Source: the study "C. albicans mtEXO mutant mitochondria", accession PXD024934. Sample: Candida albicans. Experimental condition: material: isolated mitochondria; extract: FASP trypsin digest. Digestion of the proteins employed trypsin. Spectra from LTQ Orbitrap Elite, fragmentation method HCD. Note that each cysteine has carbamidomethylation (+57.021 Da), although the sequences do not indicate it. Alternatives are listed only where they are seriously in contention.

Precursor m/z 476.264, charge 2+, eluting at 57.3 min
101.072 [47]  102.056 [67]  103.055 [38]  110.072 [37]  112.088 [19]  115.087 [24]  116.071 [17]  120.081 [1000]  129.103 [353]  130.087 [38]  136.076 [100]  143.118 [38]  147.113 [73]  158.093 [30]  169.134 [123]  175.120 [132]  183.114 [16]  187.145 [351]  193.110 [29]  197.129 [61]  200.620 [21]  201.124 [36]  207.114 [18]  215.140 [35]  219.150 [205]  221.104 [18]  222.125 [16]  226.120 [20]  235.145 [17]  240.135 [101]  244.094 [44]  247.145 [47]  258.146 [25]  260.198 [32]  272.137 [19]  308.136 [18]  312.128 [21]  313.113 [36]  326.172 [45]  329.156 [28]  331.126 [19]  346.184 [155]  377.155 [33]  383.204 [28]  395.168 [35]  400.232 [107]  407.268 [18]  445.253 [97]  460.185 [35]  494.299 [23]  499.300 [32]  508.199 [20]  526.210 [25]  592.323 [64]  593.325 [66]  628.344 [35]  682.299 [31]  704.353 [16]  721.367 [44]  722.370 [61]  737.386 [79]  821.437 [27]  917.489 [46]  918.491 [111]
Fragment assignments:
mz,ion
147.113,y_1 +K
260.198,y_2 +I
407.268,y_3 +F
494.299,y_4 +S
737.386,y_6 +NE
215.140,b_2 +TL
129.103,y_1-H2O
130.087,y_1-NH3
197.129,b_2-H2O
187.145,a_2
313.113,int NES-H2O
331.126,int NES
102.056,imm(E)
120.081,imm(F)
What it could be:
* TLNESFIK (0.99)
Intensity explained: 48% | Backbone bonds with an ion: 5 of 7 | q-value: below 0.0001 | Source protein: Protein GVP36 (CAALFM_C111120CA, Q59WJ7) | Location: 234-241 | Organism: Candida albicans